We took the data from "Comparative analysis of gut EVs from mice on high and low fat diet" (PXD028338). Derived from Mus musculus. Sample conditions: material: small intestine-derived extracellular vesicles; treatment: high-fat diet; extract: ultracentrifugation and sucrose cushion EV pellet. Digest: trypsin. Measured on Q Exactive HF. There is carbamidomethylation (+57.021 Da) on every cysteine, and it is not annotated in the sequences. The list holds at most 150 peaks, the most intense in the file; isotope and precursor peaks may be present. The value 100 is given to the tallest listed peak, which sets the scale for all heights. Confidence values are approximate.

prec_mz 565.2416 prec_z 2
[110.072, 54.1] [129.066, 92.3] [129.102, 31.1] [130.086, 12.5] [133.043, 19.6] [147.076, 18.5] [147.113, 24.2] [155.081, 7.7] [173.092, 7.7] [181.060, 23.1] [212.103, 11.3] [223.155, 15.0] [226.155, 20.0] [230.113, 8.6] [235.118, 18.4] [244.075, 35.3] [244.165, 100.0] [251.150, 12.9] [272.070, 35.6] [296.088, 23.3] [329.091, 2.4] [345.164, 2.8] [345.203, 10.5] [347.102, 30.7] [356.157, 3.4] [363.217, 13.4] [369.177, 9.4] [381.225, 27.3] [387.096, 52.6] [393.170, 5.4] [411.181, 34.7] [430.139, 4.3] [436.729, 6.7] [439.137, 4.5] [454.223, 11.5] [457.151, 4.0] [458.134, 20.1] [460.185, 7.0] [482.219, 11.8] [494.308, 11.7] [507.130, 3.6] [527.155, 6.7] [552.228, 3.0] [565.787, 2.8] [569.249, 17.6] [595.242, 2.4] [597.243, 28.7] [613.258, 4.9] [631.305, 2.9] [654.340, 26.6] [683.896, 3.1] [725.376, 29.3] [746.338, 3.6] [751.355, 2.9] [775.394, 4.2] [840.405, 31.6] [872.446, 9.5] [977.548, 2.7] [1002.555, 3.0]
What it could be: {"ECDACLHPK": 0.99}
Calculated mass: 1128.4692 Da
Explained intensity: 62%
Precursor neutral mass: 1128.469 Da
Residues whose order the peaks leave open: E1-C2
Peak identities: 110.07 H immonium; 129.10 y1-H2O; 130.09 y1-NH3; 133.04 C(cam) immonium; 147.11 y1; 223.16 internal LH-CO; 226.16 y2-H2O; 235.12 internal HP; 244.17 y2; 251.15 internal LH; 272.07 b2-H2O; 347.10 internal CDA; 363.22 y3-H2O; 381.23 y3; 387.10 b3-H2O; 411.18 internal CLH; 458.13 b4-H2O; 460.19 internal DACL; 482.22 internal ACLH; 494.31 y4; 507.13 internal CDAC; 654.34 y5; 725.38 y6; 840.41 y7